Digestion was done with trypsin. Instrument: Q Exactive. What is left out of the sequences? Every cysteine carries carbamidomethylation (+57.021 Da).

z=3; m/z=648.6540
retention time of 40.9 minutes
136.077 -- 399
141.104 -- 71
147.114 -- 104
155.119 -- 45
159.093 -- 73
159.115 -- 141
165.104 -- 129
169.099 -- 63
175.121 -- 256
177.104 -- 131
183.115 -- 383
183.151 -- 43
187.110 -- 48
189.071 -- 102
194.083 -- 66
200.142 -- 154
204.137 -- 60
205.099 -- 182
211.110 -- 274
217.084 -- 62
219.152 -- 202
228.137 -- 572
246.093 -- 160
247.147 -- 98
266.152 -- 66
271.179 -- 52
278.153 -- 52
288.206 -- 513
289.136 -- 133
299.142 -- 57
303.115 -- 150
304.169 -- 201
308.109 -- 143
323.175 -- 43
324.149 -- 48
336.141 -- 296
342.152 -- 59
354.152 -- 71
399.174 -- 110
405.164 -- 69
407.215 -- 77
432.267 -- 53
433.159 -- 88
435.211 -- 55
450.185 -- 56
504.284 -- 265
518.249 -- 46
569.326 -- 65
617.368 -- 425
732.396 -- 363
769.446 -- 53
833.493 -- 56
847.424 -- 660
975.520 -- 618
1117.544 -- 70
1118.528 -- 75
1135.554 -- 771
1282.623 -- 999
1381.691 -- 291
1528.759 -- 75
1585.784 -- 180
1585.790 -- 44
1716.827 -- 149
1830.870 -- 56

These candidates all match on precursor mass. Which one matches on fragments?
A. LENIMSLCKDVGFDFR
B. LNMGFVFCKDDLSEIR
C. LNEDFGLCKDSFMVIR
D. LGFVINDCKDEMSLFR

B, namely LNMGFVFCKDDLSEIR.

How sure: fairly confident
Fragment annotation: {"175.12": "y_1", "177.10": "internal-GF-CO", "189.07": "internal-MG", "200.14": "a_2", "205.10": "internal-GF", "211.11": "b_2-NH3", "217.08": "internal-SE", "219.15": "internal-FV-CO", "228.14": "b_2", "246.09": "internal-NM", "247.15": "internal-FV", "271.18": "y_2-NH3", "288.21": "y_2", "289.14": "internal-CK", "303.12": "internal-NMG", "304.17": "internal-GFV", "308.11": "internal-FC", "336.14": "internal-MGF", "342.15": "b_3-NH3", "399.17": "b_4-NH3", "435.21": "internal-MGFV", "450.19": "internal-NMGF", "504.28": "y_4", "617.37": "y_5", "732.40": "y_6", "847.42": "y_7", "975.52": "y_8", "1117.54": "y_9-H2O", "1118.53": "y_9-NH3", "1135.55": "y_9", "1282.62": "y_10", "1381.69": "y_11", "1528.76": "y_12", "1585.78": "y_13", "1716.83": "y_14", "1830.87": "y_15"}